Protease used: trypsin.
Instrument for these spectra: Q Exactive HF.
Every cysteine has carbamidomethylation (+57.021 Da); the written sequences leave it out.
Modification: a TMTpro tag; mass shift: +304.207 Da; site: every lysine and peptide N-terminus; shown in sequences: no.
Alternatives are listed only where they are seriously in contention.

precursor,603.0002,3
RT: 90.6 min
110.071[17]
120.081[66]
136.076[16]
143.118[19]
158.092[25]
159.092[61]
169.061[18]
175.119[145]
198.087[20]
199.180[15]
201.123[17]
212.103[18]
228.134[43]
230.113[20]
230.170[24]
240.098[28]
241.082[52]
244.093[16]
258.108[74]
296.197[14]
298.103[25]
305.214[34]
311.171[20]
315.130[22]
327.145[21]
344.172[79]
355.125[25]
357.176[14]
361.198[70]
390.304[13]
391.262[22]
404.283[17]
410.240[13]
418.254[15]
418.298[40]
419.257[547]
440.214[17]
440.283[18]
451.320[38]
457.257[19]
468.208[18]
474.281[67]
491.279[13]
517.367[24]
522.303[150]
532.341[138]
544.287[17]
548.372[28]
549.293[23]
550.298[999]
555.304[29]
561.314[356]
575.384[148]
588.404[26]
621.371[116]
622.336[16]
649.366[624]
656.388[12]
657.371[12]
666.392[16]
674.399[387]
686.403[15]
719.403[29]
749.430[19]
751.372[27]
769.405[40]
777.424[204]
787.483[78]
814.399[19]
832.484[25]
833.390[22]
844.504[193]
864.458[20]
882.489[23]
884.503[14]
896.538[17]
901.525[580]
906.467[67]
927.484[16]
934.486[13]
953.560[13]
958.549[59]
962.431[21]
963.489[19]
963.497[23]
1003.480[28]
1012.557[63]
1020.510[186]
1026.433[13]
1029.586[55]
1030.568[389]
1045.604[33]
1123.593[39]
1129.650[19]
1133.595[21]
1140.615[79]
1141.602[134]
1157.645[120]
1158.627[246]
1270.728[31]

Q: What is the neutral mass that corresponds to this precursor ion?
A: 1805.979 Da = 3 × (m/z − 1.00728).

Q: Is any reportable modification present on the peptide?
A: None to report.

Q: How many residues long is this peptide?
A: 13 residues.

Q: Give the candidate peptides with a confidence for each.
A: NMVQEGGLLSLWR
Estimated confidence: almost certain
Alternative assignments: -

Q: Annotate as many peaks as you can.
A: 158.092 is y1-NH3, 159.092 is imm. W, 175.119 is y1, 201.123 is internal-LS, 228.134 is internal-VQ, 230.113 is internal-QE-CO, 240.098 is internal-QE-H2O, 244.093 is internal-EGG, 258.108 is internal-QE, 305.214 is cleaved tag, 315.130 is internal-QEG, 344.172 is y2-NH3, 357.176 is internal-VQE, 361.198 is y2, 391.262 is a1, 419.257 is b1, 457.257 is y3-NH3, 474.281 is y3, 522.303 is a2, 544.287 is y4-NH3, 550.298 is b2, 561.314 is y4, 621.371 is a3, 649.366 is b3, 656.388 is y5-H2O, 657.371 is y5-NH3, 674.399 is y5, 749.430 is a4, 777.424 is b4, 787.483 is y6, 844.504 is y7, 884.503 is y8-NH3, 901.525 is y8, 906.467 is b5, 963.489 is b6, 1003.480 is b7-NH3, 1012.557 is y9-H2O, 1020.510 is b7, 1030.568 is y9, 1133.595 is b8, 1140.615 is y10-H2O, 1141.602 is y10-NH3, 1158.627 is y10

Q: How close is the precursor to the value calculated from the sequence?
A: Computed m/z 603.0000, giving +0.3 ppm error.

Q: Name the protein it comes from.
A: Mitochondrial adenyl nucleotide antiporter SLC25A23 (Slc25a23, M0R4V4), residues 230 to 242.

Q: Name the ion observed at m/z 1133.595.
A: The peak at m/z 1133.595 comes from b8, that is, the first 8 residues (NMVQEGGL), charge 1+.

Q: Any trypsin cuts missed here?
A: No missed cleavages.